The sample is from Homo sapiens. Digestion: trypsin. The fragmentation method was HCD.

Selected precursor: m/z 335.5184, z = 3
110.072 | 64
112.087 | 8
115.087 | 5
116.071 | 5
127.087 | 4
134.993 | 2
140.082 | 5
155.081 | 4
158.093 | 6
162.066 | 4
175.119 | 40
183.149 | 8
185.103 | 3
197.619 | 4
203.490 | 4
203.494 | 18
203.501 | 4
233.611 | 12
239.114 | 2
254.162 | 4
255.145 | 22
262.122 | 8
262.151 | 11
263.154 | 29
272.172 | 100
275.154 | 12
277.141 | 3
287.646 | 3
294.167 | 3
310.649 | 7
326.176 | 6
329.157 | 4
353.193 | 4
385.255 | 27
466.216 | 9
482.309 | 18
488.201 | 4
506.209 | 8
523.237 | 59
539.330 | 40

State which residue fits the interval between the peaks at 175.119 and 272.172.
A gap of 97.053 fits proline (P), residue mass 97.053.

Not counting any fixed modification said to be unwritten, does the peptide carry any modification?
None to report.

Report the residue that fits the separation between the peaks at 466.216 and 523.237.
The peaks are 57.021 apart, matching glycine (G) with residue mass 57.021.

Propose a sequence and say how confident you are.
HRGDGPLPR
How sure: very strong

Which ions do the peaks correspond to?
imm H = 110.072; imm R-NH3 = 112.087; internal-GP-CO = 127.087; internal-GP = 155.081; y1-NH3 = 158.093; y1 = 175.119; b4 2+ = 233.611; y2-H2O = 254.162; y2-NH3 = 255.145; b5 2+ = 262.122; y2 = 272.172; b2-NH3 = 277.141; b2 = 294.167; b6 2+ = 310.649; internal-RGD = 329.157; y3 = 385.255; b4 = 466.216; y4 = 482.309; b5-NH3 = 506.209; b5 = 523.237; y5 = 539.330

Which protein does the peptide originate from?
Zinc finger protein GLI1 (GLI1, P08151), residues 397 to 405.

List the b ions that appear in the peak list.
b2, b4, b5 and b6.

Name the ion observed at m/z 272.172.
m/z 272.172 is identified as y2, representing the last 2 residues (PR), charge 1+.